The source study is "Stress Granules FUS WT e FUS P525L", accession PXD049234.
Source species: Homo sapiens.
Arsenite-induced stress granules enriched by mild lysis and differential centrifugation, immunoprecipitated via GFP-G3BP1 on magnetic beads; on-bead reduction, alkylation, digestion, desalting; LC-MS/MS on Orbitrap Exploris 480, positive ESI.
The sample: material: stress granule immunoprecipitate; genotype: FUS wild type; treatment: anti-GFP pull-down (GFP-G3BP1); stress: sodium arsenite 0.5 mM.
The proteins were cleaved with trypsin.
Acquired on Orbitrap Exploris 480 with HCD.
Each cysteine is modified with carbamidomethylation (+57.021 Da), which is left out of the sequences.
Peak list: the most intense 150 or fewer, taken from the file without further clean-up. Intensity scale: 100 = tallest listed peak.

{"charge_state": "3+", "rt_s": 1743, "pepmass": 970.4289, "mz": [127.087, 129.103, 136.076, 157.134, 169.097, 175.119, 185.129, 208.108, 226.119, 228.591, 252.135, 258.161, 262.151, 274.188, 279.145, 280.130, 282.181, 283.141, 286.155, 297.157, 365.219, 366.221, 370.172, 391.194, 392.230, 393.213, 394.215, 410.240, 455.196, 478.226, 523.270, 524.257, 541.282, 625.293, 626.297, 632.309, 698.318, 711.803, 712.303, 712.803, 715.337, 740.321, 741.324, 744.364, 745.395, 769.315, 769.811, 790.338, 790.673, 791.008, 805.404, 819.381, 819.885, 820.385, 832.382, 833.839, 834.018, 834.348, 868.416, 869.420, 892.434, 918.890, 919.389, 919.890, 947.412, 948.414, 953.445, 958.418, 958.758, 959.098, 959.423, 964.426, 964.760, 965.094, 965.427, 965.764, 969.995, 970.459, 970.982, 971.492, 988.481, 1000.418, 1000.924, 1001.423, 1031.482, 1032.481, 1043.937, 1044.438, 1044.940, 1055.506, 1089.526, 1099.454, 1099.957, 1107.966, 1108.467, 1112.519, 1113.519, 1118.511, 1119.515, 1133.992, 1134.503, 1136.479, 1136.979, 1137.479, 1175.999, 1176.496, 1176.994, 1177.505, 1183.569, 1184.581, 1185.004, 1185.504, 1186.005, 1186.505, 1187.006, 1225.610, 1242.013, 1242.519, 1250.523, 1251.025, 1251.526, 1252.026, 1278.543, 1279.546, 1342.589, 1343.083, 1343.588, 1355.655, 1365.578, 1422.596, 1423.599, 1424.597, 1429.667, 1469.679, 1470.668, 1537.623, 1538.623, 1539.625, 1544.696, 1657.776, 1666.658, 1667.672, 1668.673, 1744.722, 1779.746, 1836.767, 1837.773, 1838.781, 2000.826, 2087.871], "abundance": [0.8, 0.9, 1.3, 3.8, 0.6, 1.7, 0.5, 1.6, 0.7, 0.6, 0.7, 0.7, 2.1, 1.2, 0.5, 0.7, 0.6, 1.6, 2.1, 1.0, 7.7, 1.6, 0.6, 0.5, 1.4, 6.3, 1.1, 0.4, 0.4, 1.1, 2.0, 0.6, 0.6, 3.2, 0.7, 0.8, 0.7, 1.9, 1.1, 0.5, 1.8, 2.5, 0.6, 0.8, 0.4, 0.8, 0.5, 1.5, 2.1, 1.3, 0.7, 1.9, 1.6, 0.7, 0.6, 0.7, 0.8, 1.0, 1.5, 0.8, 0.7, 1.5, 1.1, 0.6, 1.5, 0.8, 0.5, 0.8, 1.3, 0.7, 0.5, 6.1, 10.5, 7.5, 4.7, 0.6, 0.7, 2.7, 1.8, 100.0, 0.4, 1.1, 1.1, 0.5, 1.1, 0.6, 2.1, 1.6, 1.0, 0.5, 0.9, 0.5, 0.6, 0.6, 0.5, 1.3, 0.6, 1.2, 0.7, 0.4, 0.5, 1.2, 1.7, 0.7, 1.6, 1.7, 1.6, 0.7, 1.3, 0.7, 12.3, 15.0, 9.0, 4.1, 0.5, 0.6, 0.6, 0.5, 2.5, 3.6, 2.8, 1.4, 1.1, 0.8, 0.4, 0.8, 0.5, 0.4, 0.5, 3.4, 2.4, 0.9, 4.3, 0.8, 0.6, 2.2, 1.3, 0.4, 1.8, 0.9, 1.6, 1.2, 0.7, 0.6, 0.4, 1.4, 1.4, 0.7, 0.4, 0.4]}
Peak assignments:
- 175.119: y(1) +R
- 262.151: y(2) +S
- 391.194: y(3) +E
- 478.226: y(4) +S
- 625.293: y(5) +F
- 740.321: y(6) +D
- 868.416: y(7) +K
- 1031.482: y(8) +Y
- 1118.511: y(9) +S
- 1278.543: y(10) +C
- 1365.578: y(11) +S
- 1422.596: y(12) +G
- 711.803: y(12)^2
- 1537.623: y(13) +D
- 769.315: y(13)^2
- 1666.658: y(14) +E
- 833.839: y(14)^2
- 1779.746: y(15) +L
- 1836.767: y(16) +G
- 918.890: y(16)^2
- 1000.418: y(17)^2 +Y
- 1043.937: y(18)^2 +S
- 1107.966: y(19)^2 +Q
- 1136.479: y(20)^2 +G
- 1185.004: y(21)^2 +P
- 1250.523: y(22)^2 +M
- 1342.589: y(24)^2 +AI
- 226.119: b(2) +QP
- 297.157: b(3) +A
- 410.240: b(4) +I
- 541.282: b(5) +M
- 1544.696: b(15)
- 1099.454: y(19)-17^2
- 1175.999: y(21)-18^2
- 1242.013: y(22)-17^2
- 208.108: b(2)-18
- 279.145: b(3)-18
- 280.130: b(3)-17
- 392.230: b(4)-18
- 393.213: b(4)-17
- 523.270: b(5)-18
- 524.257: b(5)-17
- 805.404: b(8)-18
- 892.434: b(9)-18
- 1055.506: b(10)-18
- 1112.519: b(11)-18
- 1225.610: b(12)-18
- 1469.679: b(14)-18
- 1133.992: b(21)-18^2
- 964.426: precursor-18^3
- 157.134: internal AI-28
- 169.097: internal PA
- 185.129: internal AI
- 282.181: internal PAI
- 283.141: internal PGQ
- 370.172: internal PGQS
- 136.076: immonium Y
- 394.215: b(4)-17 13C
- 626.297: y(5) 13C
- 712.303: y(12)^2 13C
- 712.803: y(12)^2 13C2
- 741.324: y(6) 13C
- 769.811: y(13)^2 13C
- 869.420: y(7) 13C
- 919.389: y(16)^2 13C
- 919.890: y(16)^2 13C2
- 964.760: precursor-18^3 13C
- 965.094: precursor-18^3 13C2
- 965.427: precursor-18^3 13C3
- 1000.924: y(17)^2 13C
- 1001.423: y(17)^2 13C2
- 1032.481: y(8) 13C
- 1044.438: y(18)^2 13C
- 1044.940: y(18)^2 13C2
- 1099.957: y(19)-17^2 13C
- 1108.467: y(19)^2 13C
- 1113.519: b(11)-18 13C
- 1119.515: y(9) 13C
- 1134.503: b(21)-18^2 13C
- 1136.979: y(20)^2 13C
- 1137.479: y(20)^2 13C2
- 1176.496: y(21)-18^2 13C
- 1176.994: y(21)-18^2 13C2
- 1177.505: y(21)-18^2 13C3
- 1185.504: y(21)^2 13C
- 1186.005: y(21)^2 13C2
- 1186.505: y(21)^2 13C3
- 1242.519: y(22)-17^2 13C
- 1251.025: y(22)^2 13C
- 1251.526: y(22)^2 13C2
- 1252.026: y(22)^2 13C3
- 1279.546: y(10) 13C
- 1343.083: y(24)^2 13C
- 1343.588: y(24)^2 13C2
- 1423.599: y(12) 13C
- 1424.597: y(12) 13C2
- 1538.623: y(13) 13C
- 1539.625: y(13) 13C2
- 1667.672: y(14) 13C
- 1668.673: y(14) 13C2
- 1837.773: y(16) 13C
- 1838.781: y(16) 13C2
Proposed peptides:
- QPAIMPGQSYGLEDGSCSYKDFSESR	confident, 99%
PTMs: only the fixed ones
Mass error: +0.2 ppm
Intensity explained: 54%
Cleavages seen: 24 of 25
Source protein: Heterogeneous nuclear ribonucleoprotein L (HNRNPL, P14866)
Protein positions: 456-481